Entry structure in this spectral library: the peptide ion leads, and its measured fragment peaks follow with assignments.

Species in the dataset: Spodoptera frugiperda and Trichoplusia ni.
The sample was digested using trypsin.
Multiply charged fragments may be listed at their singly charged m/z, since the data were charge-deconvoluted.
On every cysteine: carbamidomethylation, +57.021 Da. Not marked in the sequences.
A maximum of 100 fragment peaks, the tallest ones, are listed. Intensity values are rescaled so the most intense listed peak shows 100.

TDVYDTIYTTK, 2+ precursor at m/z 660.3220
```
129.066  4
129.102  2 [y1-18]
130.086  1 [y1-17]
136.076  10 [imm. Y]
145.098  3
147.113  4 [y1]
171.077  13
173.056  2
187.108  5 [int(DV-28)]
187.144  1 [int(TI-28)]
189.087  20 [a2]
199.071  1 [b2-18]
215.103  2 [int(DV)]
215.139  2 [int(TI)]
217.082  68 [b2]
230.150  2 [y2-18]
235.144  9 [int(VY-28)]
247.108  1
248.161  9 [y2]
263.139  3 [int(VY)]
270.146  4
279.098  3 [int(YD)]
288.156  4 [a3]
298.141  3 [b3-18]
312.156  4 [int(DTI-18)]
316.150  23 [b3]
330.167  4 [int(DTI)]
348.156  1
349.208  21 [y3]
362.135  4 [int(YDT-18)]
378.158  2
378.210  1
380.145  8 [int(YDT)]
433.208  2
447.224  2
451.219  2 [a4]
461.192  2
465.238  2
475.218  4
479.210  3 [b4]
493.232  5 [int(YDTI)]
494.261  6 [y4-18]
512.272  30 [y4]
543.210  1
558.262  1
574.289  1
576.268  2
592.298  1
594.258  2
625.357  10 [y5]
656.295  1
677.306  3
695.295  1 [b6]
708.390  1 [y6-18]
726.404  25 [y6]
739.334  2
757.339  1
823.419  7 [y7-18]
840.376  1
841.431  61 [y7]
968.473  1
986.483  10 [y8-18]
1004.494  100 [y8]
1085.551  3 [y9-18]
1103.562  34 [y9]
1218.593  7 [y10]
```
How sure: 0.99

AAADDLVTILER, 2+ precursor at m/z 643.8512
```
141.066  3
143.082  37 [b2]
159.076  2 [int(AD-28)]
169.097  8
175.119  11 [y1]
187.072  4 [int(AD)]
201.124  3 [int(VT)]
211.144  2
214.119  9 [b3]
229.120  3 [int(DL)]
231.061  2 [int(DD)]
258.108  5 [int(AAD)]
287.135  2 [y2-17]
296.196  1
300.155  2
302.098  23 [int(ADD)]
304.161  6 [y2]
329.146  6 [b4]
344.145  4 [int(DDL)]
355.126  2
371.193  1
373.136  7 [int(AADD)]
387.187  3
397.169  2
398.167  3
400.221  4 [y3-17]
415.181  9 [int(ADDL)]
417.246  15 [y3]
426.162  8 [b5-18]
441.201  2
444.173  8 [b5]
458.226  3
468.210  2
486.216  6
498.219  2
511.250  3
512.236  3
514.252  2
529.263  4 [a6]
530.331  16 [y4]
539.252  3
557.257  8 [b6]
585.293  2
587.352  2
613.371  1 [y5-18]
631.378  96 [y5]
712.438  2 [y6-18]
713.427  2
730.446  100 [y6]
843.531  42 [y7]
940.548  1 [y8-18]
958.558  50 [y8]
1055.576  2 [y9-18]
1073.585  66 [y9]
1126.615  2 [y10-18]
1144.621  59 [y10]
1215.655  4 [y11]
```
How sure: 0.99

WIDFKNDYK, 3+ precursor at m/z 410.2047
```
120.081  45 [imm. F]
120.219  2
127.087  3
129.093  3
129.103  68 [y1-18]
130.065  10
130.086  15 [y1-17]
132.081  31
133.545  2
136.076  28 [imm. Y]
144.081  5
147.113  30 [y1]
147.423  3
153.299  2
159.092  58 [imm. W]
170.060  100
174.056  3
178.234  8
183.113  5
183.147  2
184.073  3
187.088  3
191.084  12
197.130  2
200.142  3
201.124  4 [int(ID-28)]
227.154  3
229.119  4 [int(ID)]
230.077  4 [int(ND)]
235.108  13
251.103  6
255.150  18
266.162  5
267.150  5
272.176  17 [a2]
276.171  4 [int(FK)]
284.172  9
292.166  5 [y2-18]
297.158  4
310.178  60 [y2]
333.119  5
333.195  7
352.167  8
358.172  5 [int(KND)]
378.704  5
380.161  10
386.169  3
398.172  4
402.235  6
425.205  6 [y3]
446.204  5
465.225  11 [y7^2]
505.244  12 [int(DFKN)]
521.764  4 [y8^2]
522.221  4 [y4-17]
539.249  41 [y4]
602.336  5
620.272  5
652.343  4
667.342  19 [y5]
668.323  3
683.357  5
814.414  29 [y6]
929.437  14 [y7]
1065.383  3
```
How sure: 0.99

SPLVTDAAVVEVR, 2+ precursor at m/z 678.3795
```
157.098  9 [a2]
171.077  2
172.116  5
175.119  10 [y1]
182.045  4
183.149  3 [int(PL-28)]
185.092  14 [b2]
185.165  3
199.072  3
211.145  5 [int(PL)]
217.137  22
219.132  6
226.119  2
229.119  2 [int(VE)]
245.132  4
246.044  2
263.070  5
265.068  2
274.188  6 [y2]
280.166  4 [b3-18]
288.203  2
298.176  32 [b3]
310.213  2 [int(PLV)]
320.090  4
360.157  12
369.250  8 [a4]
397.245  7 [b4]
403.231  2 [y3]
439.163  2
458.224  2
465.749  1
480.280  1 [b5-18]
496.292  3
502.297  3 [y4]
513.315  57
580.306  2
601.368  6 [y5]
635.368  2
642.356  8
643.361  14
645.825  4
646.315  3
672.407  11 [y6]
743.441  23 [y7]
789.428  5
790.430  12
829.432  1
846.448  16
847.451  45
858.469  25 [y8]
915.487  2
929.485  3
930.489  13
941.512  3 [y9-18]
959.517  100 [y9]
993.488  1
994.481  3
995.486  8
1028.491  2
1045.516  46
1058.586  43 [y10]
1110.516  25
1158.600  3
1171.670  20 [y11]
```
How sure: 0.99